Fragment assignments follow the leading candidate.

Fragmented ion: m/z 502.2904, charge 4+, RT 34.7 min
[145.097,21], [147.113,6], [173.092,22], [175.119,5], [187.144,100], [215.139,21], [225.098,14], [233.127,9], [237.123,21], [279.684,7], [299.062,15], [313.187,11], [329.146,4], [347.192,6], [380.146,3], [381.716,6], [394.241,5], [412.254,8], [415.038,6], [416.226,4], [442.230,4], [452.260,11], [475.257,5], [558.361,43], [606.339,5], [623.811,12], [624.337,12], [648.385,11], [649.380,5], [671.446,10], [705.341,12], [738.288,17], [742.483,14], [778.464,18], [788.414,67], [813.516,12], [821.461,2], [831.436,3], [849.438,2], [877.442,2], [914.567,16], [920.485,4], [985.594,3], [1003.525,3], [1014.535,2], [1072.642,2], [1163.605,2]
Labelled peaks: 147.113 is y_1 +K, 558.361 is y_5, 279.684 is y_5++, 671.446 is y_6 +L, 742.483 is y_7 +A, 813.516 is y_8 +A, 914.567 is y_9 +T, 1072.642 is y_11 +SA, 173.092 is b_2 +AT, 606.339 is b_6-H2O, 1003.525 is b_10-H2O, 145.097 is a_2, 313.187 is int. PSK, 412.254 is int. PSKV, 452.260 is int. TPRP, 648.385 is int. PRPTPV
ID: ATPRPTPVNSATAALPSKVK
Probability correct: 99%
Mods: none
Formula: C88H152N26O27
Calculated mass: 2005.1320 Da
Precursor error: +0.2 ppm
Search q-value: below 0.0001
Organism: Mus musculus
Observed mass: 2005.132 Da

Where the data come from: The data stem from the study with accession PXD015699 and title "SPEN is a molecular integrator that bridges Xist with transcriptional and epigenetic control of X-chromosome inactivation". In terms of species, the sample is from Mus musculus. Recorded for this sample: material: nuclear extract; extract: GFP-trap immunoprecipitate. For digestion, trypsin was used. Measured on Q Exactive HF-X (HCD).